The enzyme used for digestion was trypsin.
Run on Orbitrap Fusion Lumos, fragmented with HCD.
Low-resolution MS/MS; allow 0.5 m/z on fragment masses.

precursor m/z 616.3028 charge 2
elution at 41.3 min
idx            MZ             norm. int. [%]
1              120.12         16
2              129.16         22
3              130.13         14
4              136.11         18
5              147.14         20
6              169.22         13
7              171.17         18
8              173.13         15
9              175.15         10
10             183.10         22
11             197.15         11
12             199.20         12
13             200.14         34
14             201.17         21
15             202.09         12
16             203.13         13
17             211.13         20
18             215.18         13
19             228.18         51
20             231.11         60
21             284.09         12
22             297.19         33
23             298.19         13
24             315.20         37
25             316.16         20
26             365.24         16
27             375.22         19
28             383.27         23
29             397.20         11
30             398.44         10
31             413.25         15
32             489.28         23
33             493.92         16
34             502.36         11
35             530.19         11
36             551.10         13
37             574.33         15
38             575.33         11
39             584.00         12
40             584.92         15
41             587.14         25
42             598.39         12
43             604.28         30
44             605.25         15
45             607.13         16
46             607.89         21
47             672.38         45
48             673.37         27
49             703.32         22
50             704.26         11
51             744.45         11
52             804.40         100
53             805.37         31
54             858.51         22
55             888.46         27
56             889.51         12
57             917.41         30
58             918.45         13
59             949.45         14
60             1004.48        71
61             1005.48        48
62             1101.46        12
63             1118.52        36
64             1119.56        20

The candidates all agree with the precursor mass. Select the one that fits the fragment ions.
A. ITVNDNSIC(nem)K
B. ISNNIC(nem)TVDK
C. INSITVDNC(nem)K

Answer: C, INSITVDNC(nem)K.

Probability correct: 99%
Fragment annotation: {"129.16": "y1-18", "147.14": "y1", "200.14": "a2", "211.13": "b2-17", "228.18": "b2", "297.19": "b3-18", "315.20": "b3", "375.22": "y2", "489.28": "y3", "604.28": "y4", "605.25": "y4+i", "703.32": "y5", "704.26": "y5+i", "804.40": "y6", "805.37": "y6+i", "917.41": "y7", "918.45": "y7+i", "1004.48": "y8", "1005.48": "y8+i", "1118.52": "y9", "1119.56": "y9+i"}